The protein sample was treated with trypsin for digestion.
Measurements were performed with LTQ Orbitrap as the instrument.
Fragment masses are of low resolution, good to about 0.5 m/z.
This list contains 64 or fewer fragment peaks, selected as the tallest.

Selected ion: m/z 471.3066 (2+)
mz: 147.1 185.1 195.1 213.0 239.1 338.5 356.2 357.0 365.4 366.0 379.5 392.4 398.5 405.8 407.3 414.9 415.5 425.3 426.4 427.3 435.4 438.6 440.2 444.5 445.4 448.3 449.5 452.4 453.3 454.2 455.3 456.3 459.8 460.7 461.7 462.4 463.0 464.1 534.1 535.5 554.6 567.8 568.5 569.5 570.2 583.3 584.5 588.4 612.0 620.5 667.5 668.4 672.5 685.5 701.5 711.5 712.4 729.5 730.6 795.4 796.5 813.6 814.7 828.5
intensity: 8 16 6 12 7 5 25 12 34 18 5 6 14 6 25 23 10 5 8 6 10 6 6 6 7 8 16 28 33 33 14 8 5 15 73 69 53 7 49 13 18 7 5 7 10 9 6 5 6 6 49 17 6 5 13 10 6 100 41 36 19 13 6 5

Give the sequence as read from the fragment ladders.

Precursor: m/z 471.3066; charge: 2+; neutral mass: 940.599 Da.

y ions, from the C-terminus, starting at water plus a proton (19.018):
y1 147.1: +128.1 = K/Q
y 535.5: +388.4 = residues left unassigned
y 672.5: +137.0 = H
y 729.5: +57.0 = G
y 828.5: +99.0 = V
From the last y ion up to MH+: 113.1 = L/I

Here is the b series, read from the N-terminus and starting from a proton (1.007):
b 407.3: +406.3 = residues left unassigned
b 667.5: +260.2 = possibly E + M, or F + L/I, or L/I + M(+15.99), or P + Y (order not shown)
b 795.4: +127.9 = K/Q
The whole peptide (MH+ - H2O) lies 128.2 above the last b ion, matching K/Q

Reading, N- to C-terminus: LVGH<gap 260.2>(K/Q)(K/Q) (unresolved stretches are given as masses). L = Leu or Ile.

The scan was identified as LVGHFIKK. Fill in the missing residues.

260.2 Da is FI, whose residues add up to 260.152.
The whole peptide comes to 940.586 Da, against 940.599 measured.

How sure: 0.99
Fragment matches:
ion	m/z
y_1	147.1
y_4	535.5
y_5	672.5
y_6	729.5
y_6^2	365.4
y_7	828.5
y_7^2	414.9
b_4	407.3
b_6	667.5
b_7	795.4
b_7^2	398.5
y_6-H2O	711.5
b_2-H2O	195.1
a_2	185.1
prec-H2O^2	462.4
b_6+i	668.4
y_6+i	730.6
b_7+i	796.5